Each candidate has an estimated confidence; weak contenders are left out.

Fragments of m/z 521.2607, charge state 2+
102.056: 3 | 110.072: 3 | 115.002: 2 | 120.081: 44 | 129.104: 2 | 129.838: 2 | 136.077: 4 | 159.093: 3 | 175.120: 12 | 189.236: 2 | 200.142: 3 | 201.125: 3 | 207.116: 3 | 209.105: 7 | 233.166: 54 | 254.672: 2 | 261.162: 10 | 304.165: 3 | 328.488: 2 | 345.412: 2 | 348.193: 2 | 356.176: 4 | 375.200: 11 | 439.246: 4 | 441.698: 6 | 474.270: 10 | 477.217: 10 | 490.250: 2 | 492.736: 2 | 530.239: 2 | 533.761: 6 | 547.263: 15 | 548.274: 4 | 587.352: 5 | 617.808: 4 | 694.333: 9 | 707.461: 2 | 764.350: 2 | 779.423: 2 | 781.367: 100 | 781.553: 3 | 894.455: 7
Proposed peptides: {"FISFGWER": 0.90}
Mods: none
Elemental formula: C51H68N12O12
Bond coverage: 7 of 7
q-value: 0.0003
Fragment matches: 102.06 is immonium E | 120.08 is immonium F | 159.09 is immonium W | 175.12 is y1 | 201.13 is internal IS | 233.17 is a2 | 261.16 is b2 | 304.17 is y2 | 348.19 is b3 | 490.25 is y3 | 530.24 is y4-NH3 | 547.26 is y4 | 694.33 is y5 | 764.35 is y6-NH3 | 781.37 is y6 | 894.46 is y7
Likely co-fragmented peptide: AHFYPEHALVSLELVAER (4+), giving 209.11 is b2 | 356.18 is b3 | 375.20 is y3 | 474.27 is y4 | 587.35 is y5

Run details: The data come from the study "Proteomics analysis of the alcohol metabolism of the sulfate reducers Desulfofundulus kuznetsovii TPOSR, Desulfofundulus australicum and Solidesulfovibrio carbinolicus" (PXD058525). Sample details: material: cells; genotype: wild type; treatment: electron donor: methanol; dose: 20 mM; medium: sulfate basal medium with cobalt and vitamin B12; time: mid-exponential phase. Cleavage enzyme: trypsin. Peptides were fragmented with HCD and the spectra were recorded on Orbitrap Exploris 480.